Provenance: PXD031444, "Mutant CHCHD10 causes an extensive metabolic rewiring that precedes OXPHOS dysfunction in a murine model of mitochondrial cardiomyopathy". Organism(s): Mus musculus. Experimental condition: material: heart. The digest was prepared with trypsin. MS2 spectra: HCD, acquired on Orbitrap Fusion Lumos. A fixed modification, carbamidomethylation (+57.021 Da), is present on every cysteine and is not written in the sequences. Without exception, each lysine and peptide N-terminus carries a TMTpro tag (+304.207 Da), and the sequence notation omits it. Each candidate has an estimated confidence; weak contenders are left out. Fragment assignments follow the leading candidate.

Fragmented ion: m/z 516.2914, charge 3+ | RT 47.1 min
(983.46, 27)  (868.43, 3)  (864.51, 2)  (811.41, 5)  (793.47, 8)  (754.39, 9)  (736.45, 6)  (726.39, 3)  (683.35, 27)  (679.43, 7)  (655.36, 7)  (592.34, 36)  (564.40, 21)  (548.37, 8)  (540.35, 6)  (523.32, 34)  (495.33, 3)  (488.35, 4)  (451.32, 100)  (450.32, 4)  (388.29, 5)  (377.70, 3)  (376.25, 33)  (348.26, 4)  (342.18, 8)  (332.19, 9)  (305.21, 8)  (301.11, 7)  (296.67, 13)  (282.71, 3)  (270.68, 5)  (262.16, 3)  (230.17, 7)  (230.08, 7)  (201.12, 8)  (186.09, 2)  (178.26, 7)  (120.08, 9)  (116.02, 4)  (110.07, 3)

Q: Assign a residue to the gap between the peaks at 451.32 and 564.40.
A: The residue mass of leucine or isoleucine (L/I) is 113.08, which matches the gap of 113.08.

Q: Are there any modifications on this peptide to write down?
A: Negative.

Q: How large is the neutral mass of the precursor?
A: 1545.852 Da [(m/z − 1.00728) × 3].

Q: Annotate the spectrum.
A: y1 at 451.32, y2 at 564.40, y2++ at 282.71, y3 at 679.43, y4 at 736.45, y5 at 793.47, y6 at 864.51, b1 at 376.25, b2 at 523.32, b3 at 683.35, b4 at 754.39, b5 at 811.41, b6 at 868.43, b7 at 983.46, a1 at 348.26, a2 at 495.33, a3 at 655.36, a4 at 726.39, internal AGG at 186.09, internal GGD at 230.08, internal AGGD at 301.11, immonium F at 120.08, whole tag at 305.21

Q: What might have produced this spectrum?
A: AFCAGGDIK, 0.99